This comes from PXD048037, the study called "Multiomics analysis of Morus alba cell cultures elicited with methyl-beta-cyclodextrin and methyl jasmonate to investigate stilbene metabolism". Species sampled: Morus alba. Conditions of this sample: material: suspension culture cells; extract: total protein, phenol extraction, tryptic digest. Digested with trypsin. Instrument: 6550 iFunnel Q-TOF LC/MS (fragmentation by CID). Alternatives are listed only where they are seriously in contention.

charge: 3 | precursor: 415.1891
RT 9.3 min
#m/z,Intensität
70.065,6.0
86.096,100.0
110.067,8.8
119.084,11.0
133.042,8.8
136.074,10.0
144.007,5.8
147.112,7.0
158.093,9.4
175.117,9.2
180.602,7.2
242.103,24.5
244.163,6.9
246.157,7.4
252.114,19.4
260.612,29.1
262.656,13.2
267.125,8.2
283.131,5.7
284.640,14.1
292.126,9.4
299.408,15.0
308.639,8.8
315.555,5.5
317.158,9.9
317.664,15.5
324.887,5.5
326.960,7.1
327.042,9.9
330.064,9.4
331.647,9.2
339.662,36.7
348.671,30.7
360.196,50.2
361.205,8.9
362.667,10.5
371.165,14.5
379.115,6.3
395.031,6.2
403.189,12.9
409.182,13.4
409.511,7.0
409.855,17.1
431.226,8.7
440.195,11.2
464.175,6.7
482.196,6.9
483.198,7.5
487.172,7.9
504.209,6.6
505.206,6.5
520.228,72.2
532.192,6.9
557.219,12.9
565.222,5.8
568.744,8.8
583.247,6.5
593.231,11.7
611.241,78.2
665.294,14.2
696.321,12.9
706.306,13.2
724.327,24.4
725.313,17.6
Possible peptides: {"AGHTDELC(+57.02)NAR": "99%"}
PTMs: carbamidomethylation on C8
Chemical formula: C48H78N18O19S
Bond coverage: 6 of 10
Measured neutral mass: 1242.545 Da
Residues the ladder does not order: A1-D5
Fragment ions: 86.096 immonium L/I, 133.042 immonium C(cam), 158.093 y1-NH3, 175.117 y1, 180.602 y3^2+, 246.157 y2, 260.612 y4^2+, 317.158 y5^2+, 360.196 y3, 362.667 b7^2+, 409.182 parent-H2O^3+, 409.511 parent-NH3^3+, 482.196 b5, 520.228 y4, 583.247 a6, 593.231 b6-H2O, 611.241 b6, 706.306 b7-H2O, 724.327 b7